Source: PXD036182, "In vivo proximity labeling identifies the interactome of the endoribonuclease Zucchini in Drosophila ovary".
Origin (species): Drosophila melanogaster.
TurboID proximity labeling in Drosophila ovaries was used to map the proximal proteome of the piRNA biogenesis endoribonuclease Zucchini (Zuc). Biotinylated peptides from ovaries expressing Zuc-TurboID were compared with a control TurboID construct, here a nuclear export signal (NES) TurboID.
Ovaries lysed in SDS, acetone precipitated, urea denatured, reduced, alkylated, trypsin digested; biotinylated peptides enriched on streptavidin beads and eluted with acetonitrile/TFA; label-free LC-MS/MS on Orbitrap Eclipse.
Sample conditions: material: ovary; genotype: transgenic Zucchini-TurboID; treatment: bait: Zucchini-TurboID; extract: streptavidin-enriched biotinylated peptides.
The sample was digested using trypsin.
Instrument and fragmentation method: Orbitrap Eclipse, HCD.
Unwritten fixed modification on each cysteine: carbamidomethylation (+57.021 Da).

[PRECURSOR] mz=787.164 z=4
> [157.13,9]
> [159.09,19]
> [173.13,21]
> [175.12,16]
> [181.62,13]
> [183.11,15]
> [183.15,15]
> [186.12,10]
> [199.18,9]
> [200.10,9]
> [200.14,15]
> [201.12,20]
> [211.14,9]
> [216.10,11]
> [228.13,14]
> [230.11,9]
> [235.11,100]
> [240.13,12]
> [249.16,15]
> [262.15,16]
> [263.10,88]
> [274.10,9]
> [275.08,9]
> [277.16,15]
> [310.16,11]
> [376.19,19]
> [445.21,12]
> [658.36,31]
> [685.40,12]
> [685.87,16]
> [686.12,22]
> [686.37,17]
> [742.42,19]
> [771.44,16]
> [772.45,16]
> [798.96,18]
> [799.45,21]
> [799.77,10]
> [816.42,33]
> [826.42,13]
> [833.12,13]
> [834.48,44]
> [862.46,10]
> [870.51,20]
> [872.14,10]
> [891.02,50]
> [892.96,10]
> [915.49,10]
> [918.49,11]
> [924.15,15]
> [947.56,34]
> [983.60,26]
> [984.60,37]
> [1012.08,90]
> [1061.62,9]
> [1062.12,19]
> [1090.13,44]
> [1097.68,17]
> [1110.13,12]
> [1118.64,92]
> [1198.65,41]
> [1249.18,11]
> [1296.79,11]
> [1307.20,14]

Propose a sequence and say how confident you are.
DFLSADTCGGVELLALNGRIKVPNTLESR
Certainty: 0.99
Competing matches: none

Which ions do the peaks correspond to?
internal LS-CO 173.13
y1 175.12
internal LS-H2O 183.11
internal LN-CO 200.14
internal LS 201.12
internal NT 216.10
internal LN 228.13
a2 235.11
y2 262.15
b2 263.10
internal SAD 274.10
internal CGG 275.08
b3 376.19
b4-H2O 445.21
y12^2+ 685.40
y13^2+ 742.42
y14^2+ 798.96
y7 816.42
y23^3+ 833.12
y15^2+ 834.48
y16^2+ 891.02
y8 915.49
y26^3+ 924.15
y17^2+ 947.56
y18^2+ 1012.08
y19^2+ 1061.62
y19^2+ isotope 1062.12
y20^2+ 1090.13
y21-NH3^2+ 1110.13
y21^2+ 1118.64
y22^2+ 1198.65
y23^2+ 1249.18
Another precursor seems to contribute: YIAQIIVLGAQAVGR [z=2] - b2 277.16, y7 658.36, y8 771.44, y9 870.51, y10 983.60